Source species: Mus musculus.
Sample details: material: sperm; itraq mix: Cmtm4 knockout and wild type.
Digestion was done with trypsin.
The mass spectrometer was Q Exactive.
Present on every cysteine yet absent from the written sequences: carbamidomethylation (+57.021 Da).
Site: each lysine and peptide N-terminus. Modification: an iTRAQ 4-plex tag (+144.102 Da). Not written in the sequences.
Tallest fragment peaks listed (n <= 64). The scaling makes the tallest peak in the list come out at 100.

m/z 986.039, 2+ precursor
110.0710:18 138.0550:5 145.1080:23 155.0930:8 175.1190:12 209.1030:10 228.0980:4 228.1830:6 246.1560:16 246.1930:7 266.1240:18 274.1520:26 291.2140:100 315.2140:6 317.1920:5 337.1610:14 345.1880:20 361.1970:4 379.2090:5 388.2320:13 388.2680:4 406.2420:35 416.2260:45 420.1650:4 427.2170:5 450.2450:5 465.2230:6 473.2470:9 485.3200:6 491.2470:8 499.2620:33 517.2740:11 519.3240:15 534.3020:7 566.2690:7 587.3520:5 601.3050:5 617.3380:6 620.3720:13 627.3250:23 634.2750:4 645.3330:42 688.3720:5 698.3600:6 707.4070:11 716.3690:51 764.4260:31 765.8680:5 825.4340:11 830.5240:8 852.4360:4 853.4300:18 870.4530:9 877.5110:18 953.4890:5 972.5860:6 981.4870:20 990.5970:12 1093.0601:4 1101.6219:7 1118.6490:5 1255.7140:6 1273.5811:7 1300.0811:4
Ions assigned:
  291.2140 y1 +K
  406.2420 y2 +D
  519.3240 y3 +I
  620.3720 y4 +T
  707.4070 y5 +S
  764.4260 y6 +G
  877.5110 y7 +L
  990.5970 y8 +I
  1118.6490 y9 +Q
  1255.7140 y10 +H
  274.1520 b1 +E
  345.1880 b2 +A
  416.2260 b3 +A
  517.2740 b4 +T
  645.3330 b5 +Q
  716.3690 b6 +A
  853.4300 b7 +H
  981.4870 b8 +Q
  491.2470 b8++
  972.5860 y8-H2O
  1101.6219 y9-NH3
  499.2620 b4-H2O
  627.3250 b5-H2O
  698.3600 b6-H2O
  246.1560 a1
  317.1920 a2
  388.2320 a3
  617.3380 a5
  688.3720 a6
  825.4340 a7
  953.4890 a8
  209.1030 int AH
  266.1240 int HQ
  337.1610 int QAH
  379.2090 int HQI
  450.2450 int AHQI
  465.2230 int QAHQ
  110.0710 imm. H
  145.1080 tag ion
Candidate: EAATQAHQILGSTIDK
ID confidence: 99%
Chemical formula: C79[13C]6H143N23[15N]2O28
Share of listed intensity explained: 83%
Bond coverage: 15 of 15
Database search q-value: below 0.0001
Protein match: Glutamine--tRNA ligase (Qars1, Q8BML9)
Organism: Mus musculus
Observed mass: 1970.063 Da